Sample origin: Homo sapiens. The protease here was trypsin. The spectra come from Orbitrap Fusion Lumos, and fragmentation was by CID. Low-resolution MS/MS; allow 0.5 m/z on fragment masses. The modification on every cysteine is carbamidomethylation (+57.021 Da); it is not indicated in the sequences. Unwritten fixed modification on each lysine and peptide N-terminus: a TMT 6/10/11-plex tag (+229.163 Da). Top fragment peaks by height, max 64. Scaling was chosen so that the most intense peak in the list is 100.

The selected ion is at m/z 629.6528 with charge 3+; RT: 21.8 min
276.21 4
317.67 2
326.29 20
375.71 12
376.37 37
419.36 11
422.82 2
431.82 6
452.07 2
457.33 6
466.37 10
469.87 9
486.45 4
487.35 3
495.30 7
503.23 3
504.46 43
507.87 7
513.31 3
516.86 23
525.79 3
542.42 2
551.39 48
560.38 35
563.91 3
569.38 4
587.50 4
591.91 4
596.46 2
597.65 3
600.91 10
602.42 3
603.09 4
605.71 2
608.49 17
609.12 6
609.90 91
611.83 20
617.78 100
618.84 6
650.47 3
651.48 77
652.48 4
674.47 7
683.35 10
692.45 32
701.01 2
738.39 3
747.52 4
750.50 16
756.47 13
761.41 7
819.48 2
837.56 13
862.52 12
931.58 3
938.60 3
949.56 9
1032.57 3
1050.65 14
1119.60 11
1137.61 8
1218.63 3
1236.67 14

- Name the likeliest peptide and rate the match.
  DASEETSTSVM[+15.9949]QK
P(correct): 0.99
Other contenders: none found

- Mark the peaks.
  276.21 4 none
317.67 2 none
326.29 20 y3++
375.71 12 y4++
376.37 37 y1
419.36 11 y5++
422.82 2 b6-H2O++
431.82 6 b6++
452.07 2 none
457.33 6 none
466.37 10 b7-H2O++
469.87 9 y6++
486.45 4 y2-H2O
487.35 3 none
495.30 7 none
503.23 3 b3
504.46 43 y2
507.87 7 none
513.31 3 y7++
516.86 23 b8-H2O++
525.79 3 none
542.42 2 none
551.39 48 none
560.38 35 b9-H2O++
563.91 3 y8++
569.38 4 b9++
587.50 4 none
591.91 4 none
596.46 2 none
597.65 3 none
600.91 10 none
602.42 3 none
603.09 4 none
605.71 2 none
608.49 17 none
609.12 6 none
609.90 91 b10-H2O++
611.83 20 none
617.78 100 none
618.84 6 none
650.47 3 none
651.48 77 y3
652.48 4 y3 isotope
674.47 7 none
683.35 10 b11-H2O++
692.45 32 b11++
701.01 2 none
738.39 3 none
747.52 4 b12-H2O++
750.50 16 y4
756.47 13 b12++
761.41 7 b5
819.48 2 y5-H2O
837.56 13 y5
862.52 12 b6
931.58 3 b7-H2O
938.60 3 y6
949.56 9 b7
1032.57 3 b8-H2O
1050.65 14 b8
1119.60 11 b9-H2O
1137.61 8 b9
1218.63 3 b10-H2O
1236.67 14 b10